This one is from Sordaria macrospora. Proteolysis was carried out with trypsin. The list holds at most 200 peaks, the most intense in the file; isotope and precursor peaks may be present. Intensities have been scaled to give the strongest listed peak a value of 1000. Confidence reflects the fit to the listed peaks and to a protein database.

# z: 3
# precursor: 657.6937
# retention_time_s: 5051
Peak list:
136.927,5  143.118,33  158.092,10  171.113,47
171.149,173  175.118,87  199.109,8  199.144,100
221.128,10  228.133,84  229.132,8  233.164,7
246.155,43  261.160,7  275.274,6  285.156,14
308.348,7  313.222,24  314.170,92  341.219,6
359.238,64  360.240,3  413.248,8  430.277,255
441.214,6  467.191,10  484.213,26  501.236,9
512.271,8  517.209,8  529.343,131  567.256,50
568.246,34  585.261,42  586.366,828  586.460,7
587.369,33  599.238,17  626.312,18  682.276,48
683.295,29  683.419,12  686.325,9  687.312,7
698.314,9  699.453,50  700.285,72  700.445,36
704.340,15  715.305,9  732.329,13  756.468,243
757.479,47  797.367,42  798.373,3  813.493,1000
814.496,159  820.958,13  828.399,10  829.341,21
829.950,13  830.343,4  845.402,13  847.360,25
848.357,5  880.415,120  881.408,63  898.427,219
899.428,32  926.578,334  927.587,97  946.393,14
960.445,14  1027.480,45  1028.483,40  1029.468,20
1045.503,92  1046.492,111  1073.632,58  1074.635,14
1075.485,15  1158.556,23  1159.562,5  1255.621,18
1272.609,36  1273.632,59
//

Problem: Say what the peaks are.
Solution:
* 175.12 = y1
* 246.16 = y2
* 359.24 = y3
* 430.28 = y4
* 529.34 = y5
* 586.37 = y6
* 699.45 = y7
* 756.47 = y8
* 813.49 = y9
* 926.58 = y10
* 1073.63 = y11
* 199.14 = b2
* 314.17 = b3
* 512.27 = b5
* 626.31 = b7
* 797.37 = b9
* 898.43 = b10
* 1045.50 = b11
* 1272.61 = b14
* 158.09 = y1-NH3
* 229.13 = y2-NH3
* 413.25 = y4-NH3
* 880.42 = b10-H2O
* 1027.48 = b11-H2O
* 171.15 = a2
* 143.12 = LG-CO internal
* 171.11 = LG internal
* 228.13 = LGG internal
* 233.16 = FL-CO internal
* 261.16 = FL internal
* 285.16 = GGLG internal
* 341.22 = LGGL internal
* 484.21 = PTGGGN internal
* 360.24 = y3 iso1
* 587.37 = y6 iso1
* 798.37 = b9 iso1
* 814.50 = y9 iso1
* 899.43 = b10 iso1
* 927.59 = y10 iso1
* 1028.48 = b11-H2O iso1
* 1074.64 = y11 iso1

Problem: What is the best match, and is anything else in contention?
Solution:
#1 VVDPTGGGNTFLGGLGVALAR (99%)

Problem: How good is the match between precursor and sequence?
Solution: m/z calculated: 657.6935. Resulting error: +0.4 ppm.

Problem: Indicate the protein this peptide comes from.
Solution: Carbohydrate kinase PfkB domain-containing protein (SMACR_01846, A0A8S9A6G0), residues 391 to 411.